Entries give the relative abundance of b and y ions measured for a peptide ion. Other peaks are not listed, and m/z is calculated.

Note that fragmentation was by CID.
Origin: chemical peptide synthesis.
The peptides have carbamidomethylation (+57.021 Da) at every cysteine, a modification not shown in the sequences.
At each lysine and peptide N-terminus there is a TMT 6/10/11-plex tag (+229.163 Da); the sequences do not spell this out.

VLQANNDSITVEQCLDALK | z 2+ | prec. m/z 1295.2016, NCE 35
- (376.28,156) (y(1))
- (442.32,177) (b(2))
- (489.36,146) (y(2))
- (560.40,937) (y(3))
- (570.38,291) (b(3))
- (641.42,187) (b(4))
- (675.42,177) (y(4))
- (755.46,177) (b(5))
- (788.51,94) (y(5))
- (869.50,146) (b(6))
- (948.54,187) (y(6))
- (975.00,10) (y(15)(2+))
- (984.53,999) (b(7))
- (1071.56,219) (b(8))
- (1074.54,10) (y(17)(2+))
- (1076.60,208) (y(7))
- (1131.09,31) (y(18)(2+))
- (1184.65,375) (b(9))
- (1205.64,416) (y(8))
- (1285.69,10) (b(10))
- (1304.71,94) (y(9))
- (1384.76,166) (b(11))
- (1405.76,416) (y(10))
- (1513.81,187) (b(12))
- (1518.84,73) (y(11))
- (1605.87,479) (y(12))
- (1641.86,83) (b(13))
- (1720.90,52) (y(13))
- (1801.90,31) (b(14))
- (1834.94,62) (y(14))
- (1914.98,31) (b(15))
- (1948.98,52) (y(15))

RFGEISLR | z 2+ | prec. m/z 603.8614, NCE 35
- (175.12,107) (y(1))
- (288.20,53) (y(2))
- (360.21,40) (b(4)(2+))
- (375.24,53) (y(3))
- (386.27,186) (b(1))
- (416.75,40) (b(5)(2+))
- (460.26,160) (b(6)(2+))
- (488.32,999) (y(4))
- (516.81,333) (b(7)(2+))
- (533.34,133) (b(2))
- (617.36,13) (y(5))
- (674.38,133) (y(6))
- (719.40,706) (b(4))
- (821.45,546) (y(7))
- (832.49,53) (b(5))
- (919.52,80) (b(6))
- (1032.60,466) (b(7))

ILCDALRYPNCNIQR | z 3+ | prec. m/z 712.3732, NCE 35
- (303.18,14) (y(2))
- (343.25,116) (b(1))
- (451.22,58) (y(7)(2+))
- (456.34,87) (b(2))
- (530.30,29) (y(4))
- (532.75,43) (y(8)(2+))
- (536.31,261) (b(7)(2+))
- (610.80,58) (y(9)(2+))
- (616.37,58) (b(3))
- (617.84,145) (b(8)(2+))
- (667.34,58) (y(10)(2+))
- (690.34,348) (y(5))
- (702.86,999) (y(11)(2+))
- (723.39,72) (b(10)(2+))
- (731.40,695) (b(4))
- (760.38,29) (y(12)(2+))
- (802.43,145) (b(5))
- (803.41,72) (b(11)(2+))
- (804.38,58) (y(6))
- (840.39,58) (y(13)(2+))
- (860.43,275) (b(12)(2+))
- (896.93,333) (y(14)(2+))
- (901.43,246) (y(7))
- (915.52,72) (b(6))
- (916.97,145) (b(13)(2+))
- (981.00,232) (b(14)(2+))
- (1064.49,130) (y(8))

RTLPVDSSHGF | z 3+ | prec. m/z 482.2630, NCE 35
- (166.09,92) (y(1))
- (193.64,26) (b(1)(2+))
- (223.11,158) (y(2))
- (224.10,13) (y(4)(2+))
- (244.16,26) (b(2)(2+))
- (300.71,39) (b(3)(2+))
- (325.13,13) (y(6)(2+))
- (349.23,66) (b(4)(2+))
- (360.17,79) (y(3))
- (374.67,26) (y(7)(2+))
- (386.27,79) (b(1))
- (398.77,999) (b(5)(2+))
- (423.19,39) (y(8)(2+))
- (447.20,39) (y(4))
- (456.28,775) (b(6)(2+))
- (487.32,13) (b(2))
- (499.80,158) (b(7)(2+))
- (530.26,53) (y(10)(2+))
- (534.23,500) (y(5))
- (543.31,775) (b(8)(2+))
- (600.40,512) (b(3))
- (611.84,407) (b(9)(2+))
- (640.35,184) (b(10)(2+))
- (649.26,158) (y(6))
- (845.38,26) (y(8))
- (1085.62,26) (b(8))

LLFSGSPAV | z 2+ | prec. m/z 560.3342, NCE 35
- (286.18,540) (y(3))
- (343.25,23) (b(1))
- (373.21,23) (y(4))
- (430.23,34) (y(5))
- (456.34,46) (b(2))
- (517.26,80) (y(6))
- (603.41,80) (b(3))
- (664.33,34) (y(7))
- (690.44,46) (b(4))
- (747.46,23) (b(5))
- (777.41,11) (y(8))
- (834.49,999) (b(6))
- (1002.58,69) (b(8))

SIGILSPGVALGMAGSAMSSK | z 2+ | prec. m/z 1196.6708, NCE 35
- (376.28,70) (y(1))
- (430.29,90) (b(2))
- (463.31,40) (y(2))
- (487.31,270) (b(3))
- (550.34,70) (y(3))
- (600.39,420) (b(4))
- (681.38,70) (y(4))
- (713.48,500) (b(5))
- (752.42,50) (y(5))
- (796.92,50) (y(15)(2+))
- (800.51,689) (b(6))
- (839.45,50) (y(6))
- (840.44,30) (y(16)(2+))
- (896.47,210) (y(7))
- (897.56,70) (b(7))
- (953.52,30) (y(18)(2+))
- (954.58,90) (b(8))
- (967.51,190) (y(8))
- (982.03,20) (y(19)(2+))
- (1038.57,30) (y(20)(2+))
- (1053.65,250) (b(9))
- (1098.55,70) (y(9))
- (1124.69,180) (b(10))
- (1155.57,360) (y(10))
- (1237.77,160) (b(11))
- (1268.65,230) (y(11))
- (1294.79,60) (b(12))
- (1339.69,340) (y(12))
- (1425.83,80) (b(13))
- (1438.76,50) (y(13))
- (1495.78,90) (y(14))
- (1496.87,110) (b(14))
- (1553.89,30) (b(15))
- (1592.83,999) (y(15))
- (1640.92,40) (b(16))
- (1679.87,460) (y(16))
- (1711.96,20) (b(17))
- (1792.95,160) (y(17))
- (1843.00,40) (b(18))
- (1906.03,20) (y(18))
- (1930.03,20) (b(19))
- (1963.06,60) (y(19))

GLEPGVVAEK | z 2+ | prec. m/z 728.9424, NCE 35
- (287.19,80) (b(1))
- (376.28,190) (y(1))
- (400.28,200) (b(2))
- (416.26,10) (y(6)(2+))
- (464.79,10) (y(7)(2+))
- (505.32,130) (y(2))
- (529.32,839) (b(3))
- (576.36,210) (y(3))
- (585.85,20) (y(9)(2+))
- (626.37,30) (b(4))
- (675.42,210) (y(4))
- (683.39,60) (b(5))
- (774.49,50) (y(5))
- (782.46,140) (b(6))
- (831.51,40) (y(6))
- (881.53,120) (b(7))
- (928.57,999) (y(7))
- (952.57,80) (b(8))
- (1057.61,100) (y(8))
- (1081.61,130) (b(9))
- (1170.69,30) (y(9))

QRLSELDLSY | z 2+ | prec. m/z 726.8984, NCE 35
- (269.11,10) (y(2))
- (422.25,70) (b(5)(2+))
- (478.79,30) (b(6)(2+))
- (514.33,10) (b(2))
- (536.30,999) (b(7)(2+))
- (592.85,210) (b(8)(2+))
- (610.31,20) (y(5))
- (627.41,110) (b(3))
- (636.36,589) (b(9)(2+))
- (826.38,30) (y(7))
- (843.49,20) (b(5))
- (956.57,20) (b(6))
- (1071.60,40) (b(7))
- (1184.68,30) (b(8))

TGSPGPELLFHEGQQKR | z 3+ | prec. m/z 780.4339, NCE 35
- (330.72,32) (y(3)(2+))
- (331.22,64) (b(1))
- (388.24,81) (b(2))
- (423.26,306) (y(5)(2+))
- (475.27,306) (b(3))
- (487.78,64) (y(6)(2+))
- (532.38,64) (y(2))
- (556.31,177) (y(7)(2+))
- (572.32,64) (b(4))
- (629.85,274) (y(8)(2+))
- (660.44,81) (y(3))
- (683.37,113) (b(11)(2+))
- (686.39,113) (y(9)(2+))
- (726.40,64) (b(6))
- (742.93,242) (y(10)(2+))
- (747.89,548) (b(12)(2+))
- (788.49,48) (y(4))
- (807.45,48) (y(11)(2+))
- (840.43,48) (b(14)(2+))
- (845.52,306) (y(5))
- (855.44,370) (b(7))
- (884.49,145) (y(13)(2+))
- (904.46,64) (b(15)(2+))
- (933.02,999) (y(14)(2+))
- (968.53,161) (b(8))
- (974.56,161) (y(6))
- (976.53,64) (y(15)(2+))
- (1005.04,193) (y(16)(2+))
- (1081.61,193) (b(9))
- (1083.09,483) (b(16)(2+))
- (1111.62,177) (y(7))
- (1228.68,177) (b(10))
- (1258.69,145) (y(8))
- (1371.77,32) (y(9))
- (1494.78,81) (b(12))
- (1710.95,16) (y(12))

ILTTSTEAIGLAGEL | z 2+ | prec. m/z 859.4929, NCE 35
- (343.25,38) (b(1))
- (389.20,132) (y(4))
- (456.34,38) (b(2))
- (502.29,38) (y(5))
- (557.39,38) (b(3))
- (559.31,358) (y(6))
- (658.43,75) (b(4))
- (672.39,151) (y(7))
- (743.43,226) (y(8))
- (745.47,151) (b(5))
- (846.51,38) (b(6))
- (872.47,19) (y(9))
- (975.56,189) (b(7))
- (1046.59,245) (b(8))
- (1060.55,38) (y(11))
- (1159.68,999) (b(9))
- (1161.60,57) (y(12))
- (1216.70,113) (b(10))
- (1262.65,19) (y(13))
- (1329.78,283) (b(11))
- (1375.73,19) (y(14))
- (1400.82,19) (b(12))
- (1457.84,19) (b(13))

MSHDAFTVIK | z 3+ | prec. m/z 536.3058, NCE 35
- (293.15,10) (b(3)(2+))
- (350.67,180) (b(4)(2+))
- (376.28,360) (y(1))
- (386.19,440) (b(5)(2+))
- (418.78,10) (y(5)(2+))
- (459.72,260) (b(6)(2+))
- (489.36,999) (y(2))
- (510.24,280) (b(7)(2+))
- (559.78,210) (b(8)(2+))
- (585.30,30) (b(3))
- (588.43,270) (y(3))
- (616.32,270) (b(9)(2+))
- (689.48,220) (y(4))
- (700.33,40) (b(4))
- (771.37,50) (b(5))
- (836.54,60) (y(5))
- (918.43,20) (b(6))

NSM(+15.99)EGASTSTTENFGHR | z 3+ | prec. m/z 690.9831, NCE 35
- (258.64,53) (y(4)(2+))
- (312.18,105) (y(2))
- (344.21,263) (b(1))
- (369.20,263) (y(3))
- (430.70,158) (y(7)(2+))
- (431.25,105) (b(2))
- (481.23,158) (y(8)(2+))
- (516.27,315) (y(4))
- (524.74,210) (y(9)(2+))
- (575.27,263) (y(10)(2+))
- (578.28,210) (b(3))
- (618.78,315) (y(11)(2+))
- (630.31,526) (y(5))
- (654.30,421) (y(12)(2+))
- (682.81,210) (y(13)(2+))
- (707.32,158) (b(4))
- (747.33,53) (y(14)(2+))
- (759.35,526) (y(6))
- (764.34,315) (b(5))
- (835.38,736) (b(6))
- (860.40,473) (y(7))
- (864.37,999) (y(16)(2+))
- (922.41,315) (b(7))
- (948.92,683) (b(16)(2+))
- (961.45,526) (y(8))
- (1023.46,210) (b(8))
- (1048.48,368) (y(9))
- (1110.49,105) (b(9))
- (1149.53,158) (y(10))
- (1211.54,53) (b(10))
- (1236.56,53) (y(11))